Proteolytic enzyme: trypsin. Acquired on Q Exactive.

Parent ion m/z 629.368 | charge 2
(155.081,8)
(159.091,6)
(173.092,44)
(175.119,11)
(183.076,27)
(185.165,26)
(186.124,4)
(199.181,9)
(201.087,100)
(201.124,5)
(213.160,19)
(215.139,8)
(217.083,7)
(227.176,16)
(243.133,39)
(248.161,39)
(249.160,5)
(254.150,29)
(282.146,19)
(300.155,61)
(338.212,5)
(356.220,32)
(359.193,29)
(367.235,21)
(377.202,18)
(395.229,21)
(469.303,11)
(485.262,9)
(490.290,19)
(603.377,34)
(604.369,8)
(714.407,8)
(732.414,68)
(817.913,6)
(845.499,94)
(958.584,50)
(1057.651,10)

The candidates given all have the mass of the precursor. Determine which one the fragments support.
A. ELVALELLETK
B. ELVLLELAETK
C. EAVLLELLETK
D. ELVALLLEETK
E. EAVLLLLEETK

EAVLLELLETK, listed as C.

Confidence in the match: 0.99
Fragment ions: a2 173.09, b2-H2O 183.08, internal-VL-CO 185.17, internal-LL-CO 199.18, b2 201.09, internal-VL 213.16, internal-LE-CO 215.14, internal-LL 227.18, internal-LE 243.13, y2 248.16, b3-H2O 282.15, b3 300.16, internal-LLE 356.22, y3-H2O 359.19, y3 377.20, b4-H2O 395.23, internal-LLEL 469.30, internal-ELLE 485.26, y4 490.29, y5 603.38, y6-H2O 714.41, y6 732.41, y7 845.50, y8 958.58, y9 1057.65